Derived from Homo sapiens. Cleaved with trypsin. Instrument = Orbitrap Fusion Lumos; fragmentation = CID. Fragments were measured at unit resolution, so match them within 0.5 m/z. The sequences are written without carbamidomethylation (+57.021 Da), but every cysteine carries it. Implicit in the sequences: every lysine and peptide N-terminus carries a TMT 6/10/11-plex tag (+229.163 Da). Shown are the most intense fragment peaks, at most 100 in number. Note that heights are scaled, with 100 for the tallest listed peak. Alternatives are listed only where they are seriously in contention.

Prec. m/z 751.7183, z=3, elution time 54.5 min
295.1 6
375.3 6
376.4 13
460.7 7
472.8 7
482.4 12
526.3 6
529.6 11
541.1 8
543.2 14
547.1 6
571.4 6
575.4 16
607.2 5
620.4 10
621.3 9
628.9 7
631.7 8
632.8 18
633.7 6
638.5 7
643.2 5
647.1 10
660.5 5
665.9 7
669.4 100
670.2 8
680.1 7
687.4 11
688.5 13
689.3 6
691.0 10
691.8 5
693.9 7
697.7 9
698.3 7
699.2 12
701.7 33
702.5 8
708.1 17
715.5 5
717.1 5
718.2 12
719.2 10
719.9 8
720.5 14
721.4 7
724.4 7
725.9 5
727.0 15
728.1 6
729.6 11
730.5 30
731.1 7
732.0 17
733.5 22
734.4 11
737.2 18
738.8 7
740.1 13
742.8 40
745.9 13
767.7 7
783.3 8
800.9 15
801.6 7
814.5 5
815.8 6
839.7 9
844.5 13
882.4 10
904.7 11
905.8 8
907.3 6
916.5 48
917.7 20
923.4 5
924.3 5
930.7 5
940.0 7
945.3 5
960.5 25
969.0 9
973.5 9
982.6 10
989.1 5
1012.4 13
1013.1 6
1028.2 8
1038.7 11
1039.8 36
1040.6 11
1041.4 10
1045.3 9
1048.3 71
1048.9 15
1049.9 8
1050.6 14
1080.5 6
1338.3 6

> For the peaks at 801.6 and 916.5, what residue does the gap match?
Gap: 114.9 | Match: aspartate (D) | Residue mass: 115.0

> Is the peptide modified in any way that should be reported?
No, there is none to report.

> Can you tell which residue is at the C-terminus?
Residue: arginine (R).

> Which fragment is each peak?
669.4 y10++; 916.5 b6; 1039.8 b15++; 917.7 b6 iso1; 575.4 b3; 727.0 y11++; 688.5 b4; 745.9 precursor-H2O+++; 482.4 y6++; 904.7 y14++; 969.0 y15++; 973.5 b7; 801.6 b5; 689.3 b4 iso1; 814.5 y5-H2O

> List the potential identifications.
SEEIIDGTSEMNEGKR
Chance of being right: 99%

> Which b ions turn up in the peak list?
b3, b4, b5, b6, b7 and b15.

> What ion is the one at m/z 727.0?
You are looking at y11++ at m/z 727.0, which corresponds to the last 11 residues (DGTSEMNEGKR), charge 2+.

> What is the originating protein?
Sp110 nuclear body protein (SP110, Q9HB58), residues 348 to 363.

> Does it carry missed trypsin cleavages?
1 left uncut: after K15.